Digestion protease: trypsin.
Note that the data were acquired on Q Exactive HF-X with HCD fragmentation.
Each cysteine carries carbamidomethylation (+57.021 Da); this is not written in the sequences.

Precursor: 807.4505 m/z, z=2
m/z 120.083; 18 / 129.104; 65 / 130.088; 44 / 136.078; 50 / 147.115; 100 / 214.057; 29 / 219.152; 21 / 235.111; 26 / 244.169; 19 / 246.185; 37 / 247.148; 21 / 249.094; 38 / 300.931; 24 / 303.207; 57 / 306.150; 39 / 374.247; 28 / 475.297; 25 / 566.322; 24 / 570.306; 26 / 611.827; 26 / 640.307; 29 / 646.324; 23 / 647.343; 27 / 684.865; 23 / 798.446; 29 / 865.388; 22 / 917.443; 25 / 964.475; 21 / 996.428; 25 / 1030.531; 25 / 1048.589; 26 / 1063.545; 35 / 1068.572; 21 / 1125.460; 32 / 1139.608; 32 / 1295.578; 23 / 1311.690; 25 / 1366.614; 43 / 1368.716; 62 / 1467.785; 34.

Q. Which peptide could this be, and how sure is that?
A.
1. FVYRPEYLATAGVK	0.99

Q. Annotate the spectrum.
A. 147.115 is y1 +K | 246.185 is y2 +V | 303.207 is y3 +G | 374.247 is y4 +A | 475.297 is y5 +T | 1048.589 is y10 | 247.148 is b2 +FV | 566.322 is b4 +YR | 1068.572 is b8 | 1139.608 is b9 +A | 570.306 is b9^2 | 1311.690 is b11 +TA | 1368.716 is b12 +G | 684.865 is b12^2 | 1467.785 is b13 +V | 129.104 is y1-H2O | 130.088 is y1-NH3 | 611.827 is b10-H2O^2 | 647.343 is b11-H2O^2 | 219.152 is a2 | 798.446 is prec-H2O^2 | 120.083 is imm. F | 136.078 is imm. Y
Likely also present: TM(ox)AGLEMTEEMAER, charge 2, m/z 807.86; its peaks: 249.094 is b2 | 865.388 is y7 | 996.428 is y8 | 1295.578 is y11 | 1366.614 is y12